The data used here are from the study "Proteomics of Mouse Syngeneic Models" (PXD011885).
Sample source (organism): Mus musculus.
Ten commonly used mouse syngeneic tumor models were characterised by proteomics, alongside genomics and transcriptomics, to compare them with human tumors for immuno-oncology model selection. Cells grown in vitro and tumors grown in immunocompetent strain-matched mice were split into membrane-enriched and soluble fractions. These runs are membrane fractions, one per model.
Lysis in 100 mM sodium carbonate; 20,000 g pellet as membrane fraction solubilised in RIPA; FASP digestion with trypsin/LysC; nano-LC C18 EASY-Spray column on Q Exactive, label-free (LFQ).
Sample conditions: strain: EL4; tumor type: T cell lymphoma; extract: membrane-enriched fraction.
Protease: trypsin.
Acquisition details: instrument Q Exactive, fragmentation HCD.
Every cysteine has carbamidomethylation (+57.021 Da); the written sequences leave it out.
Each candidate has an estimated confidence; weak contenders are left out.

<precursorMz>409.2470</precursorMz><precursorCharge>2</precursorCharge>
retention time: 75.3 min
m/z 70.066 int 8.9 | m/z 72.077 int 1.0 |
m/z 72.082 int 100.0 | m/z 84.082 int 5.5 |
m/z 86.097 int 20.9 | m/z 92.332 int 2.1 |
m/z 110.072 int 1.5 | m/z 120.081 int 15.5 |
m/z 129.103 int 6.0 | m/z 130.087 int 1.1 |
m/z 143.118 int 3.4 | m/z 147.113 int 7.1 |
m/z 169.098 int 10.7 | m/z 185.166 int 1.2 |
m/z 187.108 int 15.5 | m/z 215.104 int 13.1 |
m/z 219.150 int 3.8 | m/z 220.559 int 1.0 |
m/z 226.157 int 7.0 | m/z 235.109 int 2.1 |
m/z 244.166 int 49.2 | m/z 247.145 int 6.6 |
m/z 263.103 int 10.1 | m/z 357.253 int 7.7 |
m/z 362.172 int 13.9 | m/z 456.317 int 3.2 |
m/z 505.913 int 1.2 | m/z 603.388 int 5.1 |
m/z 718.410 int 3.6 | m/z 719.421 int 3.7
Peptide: VDFVIPK
Confidence: very strong, 99%
Chemical formula: C40H64N8O10; Monoisotopic mass: 816.4745 Da; Matched intensity: 92%; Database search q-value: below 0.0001; Protein's organism: Mus musculus; Neutral mass: 816.479 Da; Residues whose order the peaks leave open: none
Fragment annotation:
m/z 70.066 int 8.9 label imm. P | m/z 72.077 int 1.0 label unknown |
m/z 72.082 int 100.0 label imm. V | m/z 84.082 int 5.5 label imm. K-NH3 |
m/z 86.097 int 20.9 label imm. L/I | m/z 92.332 int 2.1 label unknown |
m/z 110.072 int 1.5 label unknown | m/z 120.081 int 15.5 label imm. F |
m/z 129.103 int 6.0 label y1-H2O | m/z 130.087 int 1.1 label y1-NH3 |
m/z 143.118 int 3.4 label unknown | m/z 147.113 int 7.1 label y1 |
m/z 169.098 int 10.7 label unknown | m/z 185.166 int 1.2 label unknown |
m/z 187.108 int 15.5 label a2 | m/z 215.104 int 13.1 label b2 |
m/z 219.150 int 3.8 label int. FV-CO | m/z 220.559 int 1.0 label unknown |
m/z 226.157 int 7.0 label y2-H2O | m/z 235.109 int 2.1 label int. DF-CO |
m/z 244.166 int 49.2 label y2 | m/z 247.145 int 6.6 label int. FV |
m/z 263.103 int 10.1 label int. DF | m/z 357.253 int 7.7 label y3 |
m/z 362.172 int 13.9 label b3 | m/z 456.317 int 3.2 label y4 |
m/z 505.913 int 1.2 label unknown | m/z 603.388 int 5.1 label y5 |
m/z 718.410 int 3.6 label y6 | m/z 719.421 int 3.7 label unknown